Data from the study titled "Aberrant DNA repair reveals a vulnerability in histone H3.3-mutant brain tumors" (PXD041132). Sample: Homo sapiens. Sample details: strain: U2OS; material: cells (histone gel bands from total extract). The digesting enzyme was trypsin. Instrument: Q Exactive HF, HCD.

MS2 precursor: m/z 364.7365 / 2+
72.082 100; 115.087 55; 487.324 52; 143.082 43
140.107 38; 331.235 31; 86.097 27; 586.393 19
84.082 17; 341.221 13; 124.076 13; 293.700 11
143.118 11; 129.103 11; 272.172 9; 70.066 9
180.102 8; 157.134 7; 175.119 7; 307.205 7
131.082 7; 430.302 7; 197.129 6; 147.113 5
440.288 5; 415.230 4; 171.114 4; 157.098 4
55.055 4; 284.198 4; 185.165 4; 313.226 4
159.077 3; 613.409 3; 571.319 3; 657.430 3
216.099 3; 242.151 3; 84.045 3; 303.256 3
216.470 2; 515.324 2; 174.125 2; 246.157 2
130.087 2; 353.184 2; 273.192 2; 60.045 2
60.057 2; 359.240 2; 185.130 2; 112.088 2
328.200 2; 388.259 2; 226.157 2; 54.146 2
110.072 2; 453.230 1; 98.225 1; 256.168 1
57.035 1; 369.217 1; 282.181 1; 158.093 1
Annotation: y1 +K 147.113, y3 +LQ 388.259, y4 +V 487.324, y5 +V 586.393, y5^2 293.700, y6 +A 657.430, b2 +AA 143.082, b3 +V 242.151, b4 +V 341.221, y1-H2O 129.103, y1-NH3 130.087, a2 115.087, a4 313.226, internal AV-CO 143.118, internal AV 171.114, internal VVLQ 440.288, immonium V 72.082, immonium Q-NH3 84.045, immonium K-NH3 84.082, immonium L/I 86.097
Peptide call: AAVVLQK - fairly high
Calculated mass: 727.4592 Da
Mass error: -1.1 ppm
Intensity explained: 64%
Backbone bonds with an ion: 5 of 6
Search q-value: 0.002
Species: Homo sapiens
Observed mass: 727.458 Da
Stretches of unproven order: L5-Q6